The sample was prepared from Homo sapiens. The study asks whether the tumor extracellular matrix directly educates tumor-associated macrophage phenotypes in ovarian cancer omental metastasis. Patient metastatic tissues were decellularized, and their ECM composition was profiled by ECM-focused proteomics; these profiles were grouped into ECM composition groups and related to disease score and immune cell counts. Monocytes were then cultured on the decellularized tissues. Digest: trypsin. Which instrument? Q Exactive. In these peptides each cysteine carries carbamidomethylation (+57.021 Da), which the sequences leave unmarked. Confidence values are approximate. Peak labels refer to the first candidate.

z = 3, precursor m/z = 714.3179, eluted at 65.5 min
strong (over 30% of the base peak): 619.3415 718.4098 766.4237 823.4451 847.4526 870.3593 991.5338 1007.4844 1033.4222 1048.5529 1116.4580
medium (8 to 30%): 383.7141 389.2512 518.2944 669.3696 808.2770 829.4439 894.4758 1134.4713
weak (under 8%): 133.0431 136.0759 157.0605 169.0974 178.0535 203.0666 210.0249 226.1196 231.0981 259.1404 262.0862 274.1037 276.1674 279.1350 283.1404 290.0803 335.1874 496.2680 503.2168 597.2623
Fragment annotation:
mz,ion
276.1674,y2 +TR
389.2512,y3 +L
518.2944,y4 +E
619.3415,y5 +T
718.4098,y6 +V
847.4526,y7 +E
1007.4844,y8 +C
203.0666,b2 +SD
274.1037,b3 +A
597.2623,b6 +VSH
870.3593,b9 +TGN[+0.9840]
1033.4222,b10 +Y
1134.4713,b11 +T
259.1404,y2-NH3
829.4439,y7-H2O
1116.4580,b11-H2O
231.0981,int. TE
262.0862,int. TC
290.0803,int. CE
133.0431,immonium C(cam)
136.0759,immonium Y
Best match: SDAVSHTGN[+0.9840]YTCEVTELTR - 95%
PTMs: deamidation on N9; Error: -2.8 ppm; Intensity explained: 69%; Backbone bonds with an ion: 12 of 18; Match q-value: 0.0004; Source protein: Leukocyte surface antigen CD47 (CD47, Q08722); Residues: 103-121; Species: Homo sapiens